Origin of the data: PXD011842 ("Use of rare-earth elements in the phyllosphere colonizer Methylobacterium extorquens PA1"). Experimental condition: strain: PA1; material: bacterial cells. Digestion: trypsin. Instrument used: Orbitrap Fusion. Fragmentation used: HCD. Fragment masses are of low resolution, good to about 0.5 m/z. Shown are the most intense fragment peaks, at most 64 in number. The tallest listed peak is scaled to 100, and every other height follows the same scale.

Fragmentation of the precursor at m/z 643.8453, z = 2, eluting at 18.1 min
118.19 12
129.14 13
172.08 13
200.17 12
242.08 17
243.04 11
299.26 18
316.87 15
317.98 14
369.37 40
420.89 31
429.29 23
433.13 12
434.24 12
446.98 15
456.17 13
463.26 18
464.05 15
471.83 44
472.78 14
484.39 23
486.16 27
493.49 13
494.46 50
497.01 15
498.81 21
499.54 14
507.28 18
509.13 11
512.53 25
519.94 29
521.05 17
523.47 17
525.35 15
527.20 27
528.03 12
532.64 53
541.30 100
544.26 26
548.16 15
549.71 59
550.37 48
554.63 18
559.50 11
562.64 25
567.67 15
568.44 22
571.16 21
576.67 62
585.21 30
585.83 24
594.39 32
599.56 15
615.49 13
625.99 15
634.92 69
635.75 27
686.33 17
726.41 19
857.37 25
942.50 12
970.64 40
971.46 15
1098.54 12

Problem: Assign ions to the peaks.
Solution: 118.19 y1; 129.14 a1; 429.29 b4; 527.20 b5-NH3; 528.03 b5-NH3 13C; 544.26 y5 or b5; 549.71 b11²⁺; 634.92 precursor-H2O²⁺; 686.33 b7; 726.41 b8-NH3 or y8-NH3; 857.37 b9; 942.50 a10; 970.64 b10; 971.46 b10 13C; 1098.54 b11

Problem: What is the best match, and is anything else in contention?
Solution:
  RSGKDAAGNLQAV: very strong

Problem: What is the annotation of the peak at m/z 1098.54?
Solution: m/z 1098.54 is due to b11, that is, the first 11 residues (RSGKDAAGNLQ), charge 1+.

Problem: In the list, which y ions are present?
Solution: y1.